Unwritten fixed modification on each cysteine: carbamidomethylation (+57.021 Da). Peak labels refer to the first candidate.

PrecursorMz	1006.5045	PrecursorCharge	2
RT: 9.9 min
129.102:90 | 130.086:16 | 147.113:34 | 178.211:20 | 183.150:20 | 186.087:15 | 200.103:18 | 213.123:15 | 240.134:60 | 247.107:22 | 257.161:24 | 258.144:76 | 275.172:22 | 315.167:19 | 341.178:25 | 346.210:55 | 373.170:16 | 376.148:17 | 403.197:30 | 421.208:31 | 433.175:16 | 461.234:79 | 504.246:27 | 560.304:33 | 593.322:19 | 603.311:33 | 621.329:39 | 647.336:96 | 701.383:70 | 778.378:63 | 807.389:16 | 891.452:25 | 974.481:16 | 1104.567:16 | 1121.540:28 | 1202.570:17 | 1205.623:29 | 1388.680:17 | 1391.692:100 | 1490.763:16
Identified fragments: y1 +K 147.113 | y2 +Q 275.172 | y3 +A 346.210 | y4 +D 461.234 | y5 +V 560.304 | y6 +S 647.336 | y7 +M 778.378 | y8 +L 891.452 | y10 +VN 1104.567 | y11 +T 1205.623 | y11^2 603.311 | y13 +GE 1391.692 | y14 +V 1490.763 | b2 +KE 258.144 | b3 +Y 421.208 | b5 +TV 621.329 | b7 +GE 807.389 | b9^2 +TV 504.246 | b10 +N 1121.540 | y1-H2O 129.102 | y1-NH3 130.086 | y2-H2O 257.161 | b2-H2O 240.134 | b3-H2O 403.197 | AQ internal 200.103 | TVN internal 315.167 | SVDA internal 373.170 | MSVD internal 433.175
Likeliest peptide: KEYTVGETVNLMSVDAQK (prob. 0.99)
Monoisotopic mass: 2010.9932 Da
Precursor error: +0.6 ppm
Matched intensity: 80%
Bonds covered: 15 of 17

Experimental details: Digestion of the proteins employed trypsin. MS/MS acquired on Orbitrap Fusion Lumos.